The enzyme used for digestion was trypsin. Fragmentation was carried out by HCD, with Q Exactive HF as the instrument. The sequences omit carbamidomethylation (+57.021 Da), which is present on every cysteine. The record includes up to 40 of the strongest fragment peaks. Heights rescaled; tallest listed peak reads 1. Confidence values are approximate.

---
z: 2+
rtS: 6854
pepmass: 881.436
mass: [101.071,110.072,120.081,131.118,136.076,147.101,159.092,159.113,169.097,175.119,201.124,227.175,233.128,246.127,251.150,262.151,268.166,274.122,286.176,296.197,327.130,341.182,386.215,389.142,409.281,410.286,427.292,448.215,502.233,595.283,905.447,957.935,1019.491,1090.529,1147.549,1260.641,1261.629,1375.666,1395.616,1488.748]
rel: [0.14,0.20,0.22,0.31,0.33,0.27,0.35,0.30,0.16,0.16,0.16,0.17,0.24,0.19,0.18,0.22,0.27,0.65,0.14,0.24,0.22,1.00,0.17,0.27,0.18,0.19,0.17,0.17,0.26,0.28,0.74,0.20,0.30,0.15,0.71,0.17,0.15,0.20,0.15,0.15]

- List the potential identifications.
  LCLDLGANPNVFGESR
Est. probability: 0.99
Other candidates: nothing close

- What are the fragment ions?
  * 905.45 = y8
* 1147.55 = y11
* 274.12 = b2
* 1019.49 = y9
* 595.28 = y5
* 502.23 = b4
* 262.15 = y2
* 120.08 = imm F
* 1375.67 = y13
* 246.13 = a2
* 1260.64 = y12
* 448.22 = y4
* 175.12 = y1
* 1488.75 = y14
* 1090.53 = y10